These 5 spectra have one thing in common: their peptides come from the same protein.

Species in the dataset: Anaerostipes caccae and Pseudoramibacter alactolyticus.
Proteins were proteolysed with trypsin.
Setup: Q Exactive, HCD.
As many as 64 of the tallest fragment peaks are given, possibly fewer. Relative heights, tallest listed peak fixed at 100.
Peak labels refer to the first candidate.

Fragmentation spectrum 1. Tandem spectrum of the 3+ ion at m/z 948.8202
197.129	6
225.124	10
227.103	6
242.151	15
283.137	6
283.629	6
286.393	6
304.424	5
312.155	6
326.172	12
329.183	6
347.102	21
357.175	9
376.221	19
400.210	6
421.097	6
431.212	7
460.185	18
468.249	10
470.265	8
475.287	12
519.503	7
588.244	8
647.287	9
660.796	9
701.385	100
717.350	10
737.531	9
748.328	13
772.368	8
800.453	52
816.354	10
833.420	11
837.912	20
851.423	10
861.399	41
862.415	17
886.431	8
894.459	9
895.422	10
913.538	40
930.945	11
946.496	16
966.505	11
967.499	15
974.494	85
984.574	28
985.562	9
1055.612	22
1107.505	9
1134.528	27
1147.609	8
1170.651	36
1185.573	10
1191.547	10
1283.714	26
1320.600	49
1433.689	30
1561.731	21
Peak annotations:
internal-VP: 197.129
internal-PE: 227.103
internal-LQ: 242.151
internal-VPE: 326.172
internal-VAAS: 329.183
internal-C[Carbamidomethyl]GE: 347.102
internal-QLD: 357.175
y4: 376.221
b7(2+): 431.212
internal-IC[Carbamidomethyl]GE: 460.185
internal-PEVAA: 468.249
internal-LQLD: 470.265
y5: 475.287
b5: 647.287
b11(2+): 660.796
y7: 701.385
b12(2+): 717.350
b6: 748.328
b13-H2O(2+): 772.368
y8: 800.453
a7: 833.420
b14(2+): 837.912
b7: 861.399
b15-H2O(2+): 886.431
b15(2+): 895.422
y9: 913.538
b16(2+): 930.945
a8: 946.496
b8: 974.494
y10: 984.574
y11: 1055.612
b9: 1134.528
y12: 1170.651
b21(2+): 1185.573
b10: 1191.547
y13: 1283.714
b11: 1320.600
b12: 1433.689
b13: 1561.731
Suggested sequence: RDYPDTLIC[Carbamidomethyl]GELQLDAAIVPEVAASK
Confidence in the match: confident

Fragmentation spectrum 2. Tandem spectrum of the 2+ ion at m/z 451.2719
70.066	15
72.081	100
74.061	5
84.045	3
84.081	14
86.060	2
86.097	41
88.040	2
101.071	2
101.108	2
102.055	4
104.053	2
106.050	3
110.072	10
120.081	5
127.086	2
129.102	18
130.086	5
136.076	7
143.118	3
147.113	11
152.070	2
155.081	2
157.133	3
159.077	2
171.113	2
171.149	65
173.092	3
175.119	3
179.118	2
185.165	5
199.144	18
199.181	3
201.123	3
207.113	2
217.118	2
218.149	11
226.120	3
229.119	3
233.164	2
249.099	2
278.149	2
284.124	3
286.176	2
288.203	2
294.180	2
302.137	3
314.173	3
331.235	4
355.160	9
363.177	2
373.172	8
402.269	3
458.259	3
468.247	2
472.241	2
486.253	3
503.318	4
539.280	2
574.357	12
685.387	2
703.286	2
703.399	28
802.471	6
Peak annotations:
imm V: 72.081
imm T: 74.061
imm E-H2O: 84.045
imm K-NH3: 84.081
imm L/I: 86.097
imm K: 101.108
imm E: 102.055
y1-H2O: 129.102
y1-NH3: 130.086
y1: 147.113
internal-AT-H2O: 155.081
a2: 171.149
internal-AT: 173.092
b2: 199.144
y2-NH3: 201.123
y2: 218.149
internal-VE: 229.119
internal-EAT-H2O: 284.124
internal-TAI: 286.176
internal-EAT: 302.137
y3: 331.235
internal-EATA: 373.172
y4: 402.269
y5: 503.318
y6: 574.357
y7-H2O: 685.387
y7: 703.399
y8: 802.471
Suggested sequence: VVEATAIAK
Confidence in the match: confident

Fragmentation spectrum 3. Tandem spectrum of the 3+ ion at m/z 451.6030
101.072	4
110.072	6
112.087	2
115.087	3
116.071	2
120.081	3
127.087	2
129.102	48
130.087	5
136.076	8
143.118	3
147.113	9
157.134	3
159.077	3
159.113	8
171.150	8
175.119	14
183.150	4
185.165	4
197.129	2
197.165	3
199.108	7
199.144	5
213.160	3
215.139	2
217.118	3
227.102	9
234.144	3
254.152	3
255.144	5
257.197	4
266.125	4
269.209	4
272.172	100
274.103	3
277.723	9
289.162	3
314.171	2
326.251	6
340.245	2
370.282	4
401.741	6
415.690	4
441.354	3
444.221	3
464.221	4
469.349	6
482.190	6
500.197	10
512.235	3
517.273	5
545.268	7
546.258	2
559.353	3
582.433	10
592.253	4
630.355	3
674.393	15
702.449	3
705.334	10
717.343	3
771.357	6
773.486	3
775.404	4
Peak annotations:
imm R-NH3: 112.087
b2(2+): 129.102
internal-TG: 159.077
y1: 175.119
internal-IV-CO: 185.165
internal-PE-CO: 199.108
internal-IV: 213.160
internal-PE: 227.102
y2-NH3: 255.144
b2: 257.197
y2: 272.172
internal-TGD: 274.103
b6(2+): 340.245
b3: 370.282
a4: 441.354
y4: 444.221
b4: 469.349
internal-PETGD: 500.197
y5: 545.268
b5: 582.433
y7: 771.357
Suggested sequence: KKIVLPETGDPR
Confidence in the match: confident

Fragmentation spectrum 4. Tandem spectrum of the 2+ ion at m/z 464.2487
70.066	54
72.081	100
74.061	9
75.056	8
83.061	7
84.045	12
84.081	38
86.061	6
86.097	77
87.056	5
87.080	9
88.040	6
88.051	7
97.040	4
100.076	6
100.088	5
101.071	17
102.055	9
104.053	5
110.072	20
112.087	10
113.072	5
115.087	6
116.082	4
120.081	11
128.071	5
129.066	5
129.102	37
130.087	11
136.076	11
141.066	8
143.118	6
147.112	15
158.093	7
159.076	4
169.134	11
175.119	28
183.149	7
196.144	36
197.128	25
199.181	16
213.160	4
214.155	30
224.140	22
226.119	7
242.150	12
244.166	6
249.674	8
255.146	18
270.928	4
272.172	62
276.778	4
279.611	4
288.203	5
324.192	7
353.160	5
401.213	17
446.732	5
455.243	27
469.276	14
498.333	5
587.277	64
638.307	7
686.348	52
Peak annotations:
imm P: 70.066
imm V: 72.081
imm E-H2O: 84.045
imm L/I: 86.097
a1: 101.071
imm E: 102.055
imm R-NH3: 112.087
y1-NH3: 158.093
y1: 175.119
internal-LV: 213.160
a2: 214.155
b2-H2O: 224.140
b2: 242.150
y2-NH3: 255.146
y2: 272.172
b3-NH3: 324.192
y3: 401.213
prec-H2O(2+): 455.243
y5: 587.277
y6: 686.348
Suggested sequence: QLVGEEPR
Confidence in the match: confident

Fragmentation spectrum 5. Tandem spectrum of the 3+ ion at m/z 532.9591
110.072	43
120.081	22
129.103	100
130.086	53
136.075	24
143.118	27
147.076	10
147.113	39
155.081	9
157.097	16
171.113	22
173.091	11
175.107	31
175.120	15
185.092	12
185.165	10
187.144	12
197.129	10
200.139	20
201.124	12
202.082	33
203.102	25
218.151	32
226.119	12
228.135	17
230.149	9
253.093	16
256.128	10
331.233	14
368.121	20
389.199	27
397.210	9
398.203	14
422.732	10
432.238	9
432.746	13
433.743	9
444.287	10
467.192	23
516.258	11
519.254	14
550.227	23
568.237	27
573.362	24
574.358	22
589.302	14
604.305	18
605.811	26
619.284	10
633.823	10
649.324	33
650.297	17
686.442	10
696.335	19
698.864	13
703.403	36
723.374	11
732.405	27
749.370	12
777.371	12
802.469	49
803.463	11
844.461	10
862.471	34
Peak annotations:
imm H: 110.072
y1-H2O: 129.103
y1-NH3: 130.086
y1: 147.113
y2-H2O: 200.139
y2-NH3: 201.124
y2: 218.151
b2: 253.093
y3: 331.233
b3: 368.121
b7-H2O(2+): 389.199
b7(2+): 398.203
b4: 467.192
b5-H2O: 550.227
b5: 568.237
y6: 574.358
b11-H2O(2+): 589.302
b12(2+): 633.823
b6: 696.335
y7: 703.403
y8: 802.469
Suggested sequence: HDDVTKVVEATAIAK
Confidence in the match: confident

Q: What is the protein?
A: Phosphate acetyltransferase (pta, B0M9X1, Anaerostipes caccae).

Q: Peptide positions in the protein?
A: KKIVLPETGDPR (16-27), QLVGEEPR (196-203), HDDVTKVVEATAIAK (217-231), VVEATAIAK (223-231), RDYPDTLICGELQLDAAIVPEVAASK (232-257).

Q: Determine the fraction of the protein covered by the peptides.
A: 18% of the sequence (61 out of 334 residues).